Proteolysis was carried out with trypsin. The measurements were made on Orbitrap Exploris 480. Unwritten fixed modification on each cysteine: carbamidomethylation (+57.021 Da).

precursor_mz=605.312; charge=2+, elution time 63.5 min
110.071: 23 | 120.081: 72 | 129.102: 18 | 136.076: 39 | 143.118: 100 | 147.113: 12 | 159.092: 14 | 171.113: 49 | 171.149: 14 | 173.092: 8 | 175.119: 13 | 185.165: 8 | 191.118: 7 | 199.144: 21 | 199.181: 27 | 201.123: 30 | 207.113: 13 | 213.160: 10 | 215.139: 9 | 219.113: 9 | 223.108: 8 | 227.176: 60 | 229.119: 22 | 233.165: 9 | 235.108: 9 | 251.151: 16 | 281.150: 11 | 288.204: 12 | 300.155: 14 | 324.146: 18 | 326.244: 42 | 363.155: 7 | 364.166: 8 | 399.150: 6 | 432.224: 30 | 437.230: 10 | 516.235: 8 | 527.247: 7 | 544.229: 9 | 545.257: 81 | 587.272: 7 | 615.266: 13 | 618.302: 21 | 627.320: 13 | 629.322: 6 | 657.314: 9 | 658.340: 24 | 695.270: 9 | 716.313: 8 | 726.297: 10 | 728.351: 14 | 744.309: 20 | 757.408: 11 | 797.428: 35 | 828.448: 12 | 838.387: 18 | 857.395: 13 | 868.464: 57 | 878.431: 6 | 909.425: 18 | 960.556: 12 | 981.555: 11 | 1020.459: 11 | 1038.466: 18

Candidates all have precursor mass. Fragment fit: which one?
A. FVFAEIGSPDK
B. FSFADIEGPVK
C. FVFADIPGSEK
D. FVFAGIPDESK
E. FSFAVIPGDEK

E, FSFAVIPGDEK.

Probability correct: 99%
Fragment annotation:
m/z 120.081: immonium F
m/z 129.102: y(1)-H2O
m/z 147.113: y(1)
m/z 207.113: a(2)
m/z 235.108: b(2)
m/z 364.166: b(3)-H2O
m/z 527.247: y(5)-H2O
m/z 545.257: y(5)
m/z 658.340: y(6)
m/z 757.408: y(7)
m/z 828.448: y(8)